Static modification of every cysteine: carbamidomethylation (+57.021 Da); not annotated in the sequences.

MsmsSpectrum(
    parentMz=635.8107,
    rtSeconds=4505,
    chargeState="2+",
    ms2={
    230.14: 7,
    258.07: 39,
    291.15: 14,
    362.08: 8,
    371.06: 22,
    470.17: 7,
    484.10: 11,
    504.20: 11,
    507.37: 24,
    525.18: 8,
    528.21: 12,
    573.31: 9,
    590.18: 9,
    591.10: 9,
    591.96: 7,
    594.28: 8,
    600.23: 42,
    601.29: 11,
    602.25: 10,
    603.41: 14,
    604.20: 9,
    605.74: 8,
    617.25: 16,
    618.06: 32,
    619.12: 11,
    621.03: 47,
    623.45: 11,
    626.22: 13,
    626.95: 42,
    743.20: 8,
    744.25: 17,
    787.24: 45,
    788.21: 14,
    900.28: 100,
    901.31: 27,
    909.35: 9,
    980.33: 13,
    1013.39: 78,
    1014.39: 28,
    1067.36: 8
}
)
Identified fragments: 900.28 y_8 | 1013.39 y_9 | 787.24 y_7 | 600.23 y_10++ | 626.95 precursor-H2O++ | 258.07 b_2 | 1014.39 y_9 isotope | 901.31 y_8 isotope | 507.37 y_9++ | 371.06 b_3 | 291.15 y_3 | 788.21 y_7 isotope | 980.33 b_8 | 484.10 b_4 | 909.35 b_7 | 1067.36 b_9 | 525.18 y_5 | 362.08 y_4 | 230.14 a_2
Plausible peptides:
- AWILM[+15.9949]DYASGK (99%)
Modifications: oxidation on M5 | Elemental formula: C58H87N13O17S | Calculated monoisotopic mass: 1269.6064 Da | Precursor mass error: +0.4 ppm | Intensity explained: 66% | Cleavages seen: 8 of 10 | Species: Escherichia coli | Neutral mass: 1269.607 Da

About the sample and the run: Sample origin: Escherichia coli. Recorded for this sample: method: C18 nanoLC, Orbitrap Fusion Lumos, positive mode, DDA CID. Digest: trypsin. Fragmentation type: CID. Fragment m/z values are accurate only to about 0.5.